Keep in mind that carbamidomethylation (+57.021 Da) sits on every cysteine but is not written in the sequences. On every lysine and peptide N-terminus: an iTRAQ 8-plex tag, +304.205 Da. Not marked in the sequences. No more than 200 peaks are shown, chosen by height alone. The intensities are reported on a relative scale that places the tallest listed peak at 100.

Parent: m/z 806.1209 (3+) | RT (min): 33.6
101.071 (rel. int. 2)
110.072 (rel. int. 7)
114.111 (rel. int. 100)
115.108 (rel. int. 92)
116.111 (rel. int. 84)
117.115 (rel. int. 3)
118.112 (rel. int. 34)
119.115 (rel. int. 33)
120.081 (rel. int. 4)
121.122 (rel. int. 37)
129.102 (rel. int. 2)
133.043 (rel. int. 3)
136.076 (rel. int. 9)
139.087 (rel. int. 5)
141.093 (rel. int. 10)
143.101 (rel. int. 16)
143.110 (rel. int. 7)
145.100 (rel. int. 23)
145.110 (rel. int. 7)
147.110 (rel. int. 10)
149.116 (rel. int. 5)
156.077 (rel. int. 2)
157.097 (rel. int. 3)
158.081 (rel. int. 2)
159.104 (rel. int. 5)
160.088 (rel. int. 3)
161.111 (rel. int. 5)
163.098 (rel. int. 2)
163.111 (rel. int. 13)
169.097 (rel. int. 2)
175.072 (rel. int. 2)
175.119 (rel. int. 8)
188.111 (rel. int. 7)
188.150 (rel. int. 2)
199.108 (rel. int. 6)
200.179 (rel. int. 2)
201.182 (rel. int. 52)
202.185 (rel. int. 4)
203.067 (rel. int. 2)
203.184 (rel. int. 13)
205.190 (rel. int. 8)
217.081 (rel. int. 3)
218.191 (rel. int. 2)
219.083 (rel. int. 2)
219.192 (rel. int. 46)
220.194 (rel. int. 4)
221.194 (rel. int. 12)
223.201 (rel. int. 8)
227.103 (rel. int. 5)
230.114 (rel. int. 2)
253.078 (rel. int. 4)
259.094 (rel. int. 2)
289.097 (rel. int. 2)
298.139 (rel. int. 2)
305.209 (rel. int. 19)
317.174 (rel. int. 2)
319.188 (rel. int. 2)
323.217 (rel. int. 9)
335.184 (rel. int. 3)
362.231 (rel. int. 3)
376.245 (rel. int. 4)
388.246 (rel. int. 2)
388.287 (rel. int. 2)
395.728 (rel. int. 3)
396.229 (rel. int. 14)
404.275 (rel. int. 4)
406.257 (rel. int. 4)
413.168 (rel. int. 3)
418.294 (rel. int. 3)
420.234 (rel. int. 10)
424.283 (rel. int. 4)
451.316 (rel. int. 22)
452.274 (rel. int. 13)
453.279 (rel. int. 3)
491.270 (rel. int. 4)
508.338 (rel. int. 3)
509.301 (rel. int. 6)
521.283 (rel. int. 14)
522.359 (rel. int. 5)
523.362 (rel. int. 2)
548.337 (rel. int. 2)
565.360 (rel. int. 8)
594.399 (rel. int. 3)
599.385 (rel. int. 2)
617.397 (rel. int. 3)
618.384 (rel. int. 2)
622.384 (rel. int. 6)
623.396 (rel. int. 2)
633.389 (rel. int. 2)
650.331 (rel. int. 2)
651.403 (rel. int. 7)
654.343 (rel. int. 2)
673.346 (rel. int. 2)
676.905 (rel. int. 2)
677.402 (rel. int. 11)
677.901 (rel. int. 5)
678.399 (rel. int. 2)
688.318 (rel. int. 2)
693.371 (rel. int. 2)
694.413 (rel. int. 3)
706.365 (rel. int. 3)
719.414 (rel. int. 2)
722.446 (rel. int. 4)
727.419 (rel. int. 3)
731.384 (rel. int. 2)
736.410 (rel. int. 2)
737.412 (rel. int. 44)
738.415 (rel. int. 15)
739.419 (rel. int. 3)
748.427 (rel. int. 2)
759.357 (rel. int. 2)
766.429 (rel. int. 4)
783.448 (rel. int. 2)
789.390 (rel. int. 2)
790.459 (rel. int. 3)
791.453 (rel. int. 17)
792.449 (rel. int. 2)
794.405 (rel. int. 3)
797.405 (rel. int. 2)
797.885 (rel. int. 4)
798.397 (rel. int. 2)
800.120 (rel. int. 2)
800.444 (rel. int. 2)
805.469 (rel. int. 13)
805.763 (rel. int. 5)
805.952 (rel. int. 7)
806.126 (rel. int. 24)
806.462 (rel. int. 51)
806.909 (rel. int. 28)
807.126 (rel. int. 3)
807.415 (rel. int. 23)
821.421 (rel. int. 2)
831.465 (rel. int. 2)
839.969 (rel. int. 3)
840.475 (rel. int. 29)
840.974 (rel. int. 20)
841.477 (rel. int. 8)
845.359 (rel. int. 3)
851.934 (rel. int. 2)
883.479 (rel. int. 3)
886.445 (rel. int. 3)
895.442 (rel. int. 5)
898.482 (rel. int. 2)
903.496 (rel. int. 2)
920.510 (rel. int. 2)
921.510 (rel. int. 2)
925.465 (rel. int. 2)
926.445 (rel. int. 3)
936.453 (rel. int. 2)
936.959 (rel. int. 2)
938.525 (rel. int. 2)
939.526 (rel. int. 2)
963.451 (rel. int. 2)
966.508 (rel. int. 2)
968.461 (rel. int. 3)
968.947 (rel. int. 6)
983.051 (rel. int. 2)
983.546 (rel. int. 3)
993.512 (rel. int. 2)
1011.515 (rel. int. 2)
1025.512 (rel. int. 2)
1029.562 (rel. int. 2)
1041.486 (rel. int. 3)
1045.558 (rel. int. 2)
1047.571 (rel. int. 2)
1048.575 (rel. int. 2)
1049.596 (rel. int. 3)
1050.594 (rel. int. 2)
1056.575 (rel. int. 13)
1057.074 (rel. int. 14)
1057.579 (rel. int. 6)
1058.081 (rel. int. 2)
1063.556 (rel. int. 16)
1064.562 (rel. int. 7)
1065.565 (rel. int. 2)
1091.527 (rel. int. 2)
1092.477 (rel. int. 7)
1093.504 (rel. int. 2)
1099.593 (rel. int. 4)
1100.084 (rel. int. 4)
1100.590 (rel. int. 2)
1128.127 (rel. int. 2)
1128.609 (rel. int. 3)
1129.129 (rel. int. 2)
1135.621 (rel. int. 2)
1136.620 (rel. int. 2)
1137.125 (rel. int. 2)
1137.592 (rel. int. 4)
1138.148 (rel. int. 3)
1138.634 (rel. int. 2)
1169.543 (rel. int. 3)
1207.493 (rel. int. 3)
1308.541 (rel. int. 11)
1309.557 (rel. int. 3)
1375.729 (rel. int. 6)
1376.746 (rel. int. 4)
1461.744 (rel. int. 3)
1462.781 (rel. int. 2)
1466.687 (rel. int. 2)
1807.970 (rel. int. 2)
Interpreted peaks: 451.32 (y(1) +K); 522.36 (y(2) +A); 651.40 (y(3) +E); 766.43 (y(4) +D); 966.51 (y(6) +AE); 1063.56 (y(7) +P); 748.43 (y(8) 2+ +K); 840.48 (y(10) 2+ +PS); 983.05 (y(13) 2+ +GLD); 452.27 (b(1) +F); 509.30 (b(2) +G); 622.38 (b(3) +L); 737.41 (b(4) +D); 921.51 (b(6) +PS); 677.40 (b(7) 2+ +K); 883.48 (b(11) 2+); 633.39 (y(3)-H2O); 1045.56 (y(7)-H2O); 783.45 (y(9)-NH3 2+); 831.47 (y(10)-H2O 2+); 719.41 (b(4)-H2O); 903.50 (b(6)-H2O); 424.28 (a(1)); 594.40 (a(3)); 800.12 (p-H2O 3+); 800.44 (p-NH3 3+); 298.14 (int PAE); 413.17 (int PAED); 114.11 (tag reporter); 115.11 (tag reporter); 116.11 (tag reporter); 117.12 (tag reporter); 118.11 (tag reporter); 119.12 (tag reporter); 121.12 (tag reporter); 453.28 (b(1) iso1); 523.36 (y(2) iso1); 677.90 (b(7) 2+ iso1); 678.40 (b(7) 2+ iso2); 738.42 (b(4) iso1); 739.42 (b(4) iso2); 840.97 (y(10) 2+ iso1); 841.48 (y(10) 2+ iso2); 983.55 (y(13) 2+ iso1); 1064.56 (y(7) iso1); 1065.57 (y(7) iso2)
What it could be:
- FGLDPSKPAEDEAK, 99%
Modifications: only the fixed ones; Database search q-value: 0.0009; Protein match: Probable methylthioribulose-1-phosphate dehydratase (C7M84_005819, A0A423TGS3); Residues: 241-254; Species: Penaeus vannamei; Measured neutral mass: 2415.341 Da; Order not shown by the fragments: P5-S6, A9-E10

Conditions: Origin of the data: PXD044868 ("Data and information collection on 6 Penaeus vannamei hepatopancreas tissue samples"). Sample origin: Penaeus vannamei. Experimental condition: material: hepatopancreas; treatment: white spot syndrome virus infection; time: 12 h post infection. Enzyme: trypsin. Instrument: Q Exactive HF.